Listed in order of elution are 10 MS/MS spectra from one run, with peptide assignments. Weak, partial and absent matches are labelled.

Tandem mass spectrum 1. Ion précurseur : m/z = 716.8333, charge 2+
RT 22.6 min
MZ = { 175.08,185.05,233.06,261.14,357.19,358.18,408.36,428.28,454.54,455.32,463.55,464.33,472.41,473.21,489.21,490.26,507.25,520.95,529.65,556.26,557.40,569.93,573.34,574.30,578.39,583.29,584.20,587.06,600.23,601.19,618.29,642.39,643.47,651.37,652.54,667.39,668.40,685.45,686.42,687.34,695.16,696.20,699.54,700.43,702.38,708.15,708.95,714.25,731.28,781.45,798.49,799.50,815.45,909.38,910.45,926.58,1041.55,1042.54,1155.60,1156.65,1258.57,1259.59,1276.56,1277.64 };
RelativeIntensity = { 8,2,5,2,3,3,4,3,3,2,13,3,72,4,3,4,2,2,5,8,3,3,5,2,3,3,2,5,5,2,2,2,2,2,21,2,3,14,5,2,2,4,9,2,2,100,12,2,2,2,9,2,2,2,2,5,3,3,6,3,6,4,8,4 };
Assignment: EMNDQIEQNRR
Conf.: 0.99
Alternatives: nothing close
Identified fragments: 175.08: y1, 573.34: y4, 408.36: y6^2+, 472.41: y7^2+, 587.06: y9^2+, 652.54: y10^2+, 261.14: b2, 490.26: b4, 618.29: b5, 731.28: b6, 1258.57: b10, 428.28: y3-NH3, 556.26: y4-NH3, 685.45: y5-NH3, 798.49: y6-NH3, 926.58: y7-NH3, 463.55: y7-H2O^2+, 1041.55: y8-NH3, 1155.60: y9-NH3, 357.19: b3-H2O, 358.18: b3-NH3, 600.23: b5-H2O, 714.25: b6-NH3, 233.06: a2, 708.15: p-H2O^2+, 557.40: y4-NH3 M+1, 574.30: y4 M+1, 686.42: y5-NH3 M+1, 799.50: y6-NH3 M+1, 1156.65: y9-NH3 M+1, 1259.59: b10 M+1

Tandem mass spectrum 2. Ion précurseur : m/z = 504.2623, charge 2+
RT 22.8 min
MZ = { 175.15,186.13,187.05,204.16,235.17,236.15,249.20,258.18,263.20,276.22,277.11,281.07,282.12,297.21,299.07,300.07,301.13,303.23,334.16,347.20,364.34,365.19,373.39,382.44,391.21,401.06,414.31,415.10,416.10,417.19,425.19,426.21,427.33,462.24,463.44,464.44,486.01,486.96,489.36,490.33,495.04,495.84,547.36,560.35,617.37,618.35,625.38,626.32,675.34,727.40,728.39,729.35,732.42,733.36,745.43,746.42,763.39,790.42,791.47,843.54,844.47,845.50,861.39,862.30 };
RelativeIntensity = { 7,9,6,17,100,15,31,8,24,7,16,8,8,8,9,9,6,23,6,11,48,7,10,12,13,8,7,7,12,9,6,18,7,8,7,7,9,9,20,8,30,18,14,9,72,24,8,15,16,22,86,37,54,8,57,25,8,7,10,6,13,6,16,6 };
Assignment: YVQGAGEVGK
Conf.: 0.95
Alternatives: nothing close
Identified fragments: 204.16: y2, 303.23: y3, 489.36: y5, 560.35: y6, 617.37: y7, 745.43: y8, 373.39: y8^2+, 844.47: y9, 263.20: b2, 391.21: b3, 861.39: b9, 186.13: y2-H2O, 414.31: y4-H2O, 727.40: y8-H2O, 728.39: y8-NH3, 843.54: b9-H2O, 235.17: a2, 495.04: p-H2O^2+, 490.33: y5 M+1, 618.35: y7 M+1, 729.35: y8-NH3 M+1, 746.42: y8 M+1, 845.50: y9 M+1, 862.30: b9 M+1

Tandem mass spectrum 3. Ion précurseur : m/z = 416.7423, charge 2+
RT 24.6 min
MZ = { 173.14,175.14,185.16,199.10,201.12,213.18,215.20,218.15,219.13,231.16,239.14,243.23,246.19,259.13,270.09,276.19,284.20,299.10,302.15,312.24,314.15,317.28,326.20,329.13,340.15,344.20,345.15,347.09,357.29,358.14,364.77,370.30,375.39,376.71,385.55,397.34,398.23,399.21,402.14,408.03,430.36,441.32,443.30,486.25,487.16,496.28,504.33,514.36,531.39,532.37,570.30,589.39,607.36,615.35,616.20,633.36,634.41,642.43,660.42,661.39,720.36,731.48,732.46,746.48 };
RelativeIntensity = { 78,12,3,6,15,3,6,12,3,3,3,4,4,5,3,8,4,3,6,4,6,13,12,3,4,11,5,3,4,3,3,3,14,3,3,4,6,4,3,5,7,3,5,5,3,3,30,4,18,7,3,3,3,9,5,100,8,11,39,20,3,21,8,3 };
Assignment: TAETLVAK
Conf.: 0.95
Alternatives: nothing close
Identified fragments: 218.15: y2, 317.28: y3, 430.36: y4, 531.39: y5, 660.42: y6, 731.48: y7, 173.14: b2, 302.15: b3, 615.35: b6, 201.12: y2-NH3, 514.36: y5-NH3, 642.43: y6-H2O, 284.20: b3-H2O, 532.37: y5 M+1, 616.20: b6 M+1, 661.39: y6 M+1, 732.46: y7 M+1

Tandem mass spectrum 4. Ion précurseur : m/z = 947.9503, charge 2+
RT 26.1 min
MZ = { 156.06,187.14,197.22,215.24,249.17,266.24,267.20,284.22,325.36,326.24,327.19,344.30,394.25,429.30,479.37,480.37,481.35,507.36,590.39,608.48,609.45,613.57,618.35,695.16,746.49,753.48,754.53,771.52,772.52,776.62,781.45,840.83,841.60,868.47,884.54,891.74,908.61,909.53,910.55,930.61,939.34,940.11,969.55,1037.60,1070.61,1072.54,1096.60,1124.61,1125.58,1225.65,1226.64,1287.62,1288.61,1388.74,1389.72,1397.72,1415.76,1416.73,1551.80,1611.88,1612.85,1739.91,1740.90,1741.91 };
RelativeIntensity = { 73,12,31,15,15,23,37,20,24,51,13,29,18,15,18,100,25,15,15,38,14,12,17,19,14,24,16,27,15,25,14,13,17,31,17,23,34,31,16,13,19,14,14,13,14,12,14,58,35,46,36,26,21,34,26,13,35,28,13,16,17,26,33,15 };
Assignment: not identified

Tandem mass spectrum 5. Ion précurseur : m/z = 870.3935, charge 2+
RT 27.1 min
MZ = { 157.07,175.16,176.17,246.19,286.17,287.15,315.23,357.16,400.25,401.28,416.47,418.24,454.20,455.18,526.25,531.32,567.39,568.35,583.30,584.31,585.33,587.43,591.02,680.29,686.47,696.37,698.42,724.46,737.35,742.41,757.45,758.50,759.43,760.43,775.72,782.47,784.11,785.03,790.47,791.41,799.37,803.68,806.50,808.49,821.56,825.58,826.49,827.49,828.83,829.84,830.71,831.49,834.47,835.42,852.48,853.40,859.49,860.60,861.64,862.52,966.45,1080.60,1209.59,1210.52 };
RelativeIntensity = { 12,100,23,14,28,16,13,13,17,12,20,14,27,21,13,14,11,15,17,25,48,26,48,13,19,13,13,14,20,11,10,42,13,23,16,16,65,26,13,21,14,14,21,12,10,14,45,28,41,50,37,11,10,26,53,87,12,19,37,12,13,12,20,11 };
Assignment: no confident match

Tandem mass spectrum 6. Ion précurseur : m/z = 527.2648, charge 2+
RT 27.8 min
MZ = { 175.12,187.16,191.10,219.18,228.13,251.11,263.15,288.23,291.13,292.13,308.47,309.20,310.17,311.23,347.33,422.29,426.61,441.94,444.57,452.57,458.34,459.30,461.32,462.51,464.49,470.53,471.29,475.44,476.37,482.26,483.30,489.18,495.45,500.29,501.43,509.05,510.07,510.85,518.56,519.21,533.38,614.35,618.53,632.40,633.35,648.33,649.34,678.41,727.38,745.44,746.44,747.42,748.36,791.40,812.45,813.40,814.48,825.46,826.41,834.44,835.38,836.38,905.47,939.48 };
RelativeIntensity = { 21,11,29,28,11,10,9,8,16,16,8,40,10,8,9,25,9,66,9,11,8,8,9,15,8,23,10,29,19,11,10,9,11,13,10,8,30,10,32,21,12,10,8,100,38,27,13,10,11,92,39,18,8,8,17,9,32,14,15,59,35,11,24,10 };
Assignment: NGHLGVWDR
Conf.: 0.98
Alternatives: nothing close
Identified fragments: 175.12: y1, 288.23: y4^2+, 632.40: y5, 745.44: y6, 441.94: y7^2+, 939.48: y8, 470.53: y8^2+, 309.20: b3, 422.29: b4, 614.35: y5-H2O, 291.13: b3-H2O, 461.32: b5-H2O, 518.56: p-H2O^2+, 633.35: y5 M+1, 746.44: y6 M+1

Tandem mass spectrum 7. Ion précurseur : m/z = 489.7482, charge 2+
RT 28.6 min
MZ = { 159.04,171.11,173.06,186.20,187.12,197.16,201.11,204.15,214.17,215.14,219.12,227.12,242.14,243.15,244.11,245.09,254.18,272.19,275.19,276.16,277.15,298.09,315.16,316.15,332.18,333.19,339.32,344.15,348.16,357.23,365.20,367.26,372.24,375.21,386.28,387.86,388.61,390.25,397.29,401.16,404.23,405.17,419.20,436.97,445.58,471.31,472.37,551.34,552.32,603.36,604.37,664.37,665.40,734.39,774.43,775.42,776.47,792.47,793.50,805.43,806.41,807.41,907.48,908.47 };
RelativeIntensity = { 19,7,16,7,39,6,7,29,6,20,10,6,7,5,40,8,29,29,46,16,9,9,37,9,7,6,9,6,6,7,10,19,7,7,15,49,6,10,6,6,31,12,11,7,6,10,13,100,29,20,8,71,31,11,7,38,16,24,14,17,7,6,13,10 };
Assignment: ADQLFEAGK
Conf.: 0.98
Alternatives: nothing close
Identified fragments: 204.15: y2, 275.19: y3, 404.23: y4, 551.34: y5, 664.37: y6, 792.47: y7, 907.48: y8, 187.12: b2, 315.16: b3, 775.42: b7, 186.20: y2-H2O, 386.28: y4-H2O, 774.43: y7-H2O, 298.09: b3-NH3, 159.04: a2, 552.32: y5 M+1, 665.40: y6 M+1, 776.47: b7 M+1, 793.50: y7 M+1

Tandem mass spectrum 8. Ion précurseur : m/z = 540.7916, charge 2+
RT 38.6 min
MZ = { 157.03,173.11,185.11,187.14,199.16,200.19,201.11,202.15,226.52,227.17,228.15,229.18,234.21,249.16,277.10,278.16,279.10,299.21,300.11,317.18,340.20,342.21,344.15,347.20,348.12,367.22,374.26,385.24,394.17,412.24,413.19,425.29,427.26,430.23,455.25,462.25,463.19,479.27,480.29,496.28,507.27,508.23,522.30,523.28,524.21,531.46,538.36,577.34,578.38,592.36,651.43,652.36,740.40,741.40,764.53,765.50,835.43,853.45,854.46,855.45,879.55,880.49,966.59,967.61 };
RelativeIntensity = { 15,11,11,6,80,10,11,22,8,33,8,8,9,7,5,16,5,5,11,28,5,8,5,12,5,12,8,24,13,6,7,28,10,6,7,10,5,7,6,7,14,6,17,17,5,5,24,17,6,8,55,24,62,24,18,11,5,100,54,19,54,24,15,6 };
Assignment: SNDILLFMK
Conf.: 0.95
Alternatives: nothing close
Identified fragments: 278.16: y2, 425.29: y3, 538.36: y4, 651.43: y5, 764.53: y6, 879.55: y7, 202.15: b2, 317.18: b3, 430.23: b4, 185.11: b2-NH3, 299.21: b3-H2O, 300.11: b3-NH3, 412.24: b4-H2O, 413.19: b4-NH3, 652.36: y5 M+1, 765.50: y6 M+1, 880.49: y7 M+1

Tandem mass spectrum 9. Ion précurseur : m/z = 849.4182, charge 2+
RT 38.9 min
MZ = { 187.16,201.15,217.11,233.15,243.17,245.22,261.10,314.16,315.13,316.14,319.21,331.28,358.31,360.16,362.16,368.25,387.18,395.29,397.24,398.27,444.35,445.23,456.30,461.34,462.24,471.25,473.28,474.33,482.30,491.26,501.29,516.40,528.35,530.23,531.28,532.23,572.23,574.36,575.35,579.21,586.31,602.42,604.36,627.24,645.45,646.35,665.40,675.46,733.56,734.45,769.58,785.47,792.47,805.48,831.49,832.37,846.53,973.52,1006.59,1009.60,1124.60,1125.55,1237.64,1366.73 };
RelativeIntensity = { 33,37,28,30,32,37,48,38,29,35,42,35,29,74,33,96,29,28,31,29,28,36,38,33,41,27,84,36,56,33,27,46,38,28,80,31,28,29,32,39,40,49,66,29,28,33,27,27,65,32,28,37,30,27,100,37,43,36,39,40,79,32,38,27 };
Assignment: VTMEIDYLSAIEEGK
Conf.: 0.99
Alternatives: nothing close
Identified fragments: 462.24: y4, 575.35: y5, 646.35: y6, 733.56: y7, 846.53: y8, 1009.60: y9, 1124.60: y10, 1237.64: y11, 1366.73: y12, 201.15: b2, 461.34: b4, 574.36: b5, 444.35: y4-H2O, 358.31: y7-H2O^2+, 314.16: b3-H2O, 734.45: y7 M+1, 1125.55: y10 M+1

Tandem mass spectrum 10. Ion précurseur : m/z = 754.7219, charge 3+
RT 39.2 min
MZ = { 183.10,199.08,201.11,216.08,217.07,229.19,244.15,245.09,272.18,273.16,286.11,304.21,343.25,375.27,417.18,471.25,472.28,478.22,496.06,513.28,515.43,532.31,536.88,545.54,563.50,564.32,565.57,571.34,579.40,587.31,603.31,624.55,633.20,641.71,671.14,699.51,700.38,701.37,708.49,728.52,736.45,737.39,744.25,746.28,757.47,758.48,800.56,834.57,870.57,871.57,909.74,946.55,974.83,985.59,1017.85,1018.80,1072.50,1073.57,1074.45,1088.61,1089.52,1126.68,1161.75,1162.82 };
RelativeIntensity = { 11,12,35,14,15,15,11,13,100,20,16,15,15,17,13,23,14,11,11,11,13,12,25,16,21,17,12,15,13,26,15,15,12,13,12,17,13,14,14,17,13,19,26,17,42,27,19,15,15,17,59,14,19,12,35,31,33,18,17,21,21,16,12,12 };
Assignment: none found

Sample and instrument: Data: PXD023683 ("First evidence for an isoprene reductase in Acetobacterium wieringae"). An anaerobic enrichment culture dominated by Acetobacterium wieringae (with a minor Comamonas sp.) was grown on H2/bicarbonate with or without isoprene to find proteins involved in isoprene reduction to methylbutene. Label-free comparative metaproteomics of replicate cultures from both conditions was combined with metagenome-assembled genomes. Recorded for this sample: organism: enrichment culture (Acetobacterium wieringae and Comamonas sp.); material: cells; medium: H2/bicarbonate minimal medium; treatment: no isoprene; time: 10 days. Peptides were generated by digestion with trypsin. Mass spectrometer: Orbitrap Fusion Lumos. Fragmentation method: HCD. Fragments were measured at unit resolution, so match them within 0.5 m/z.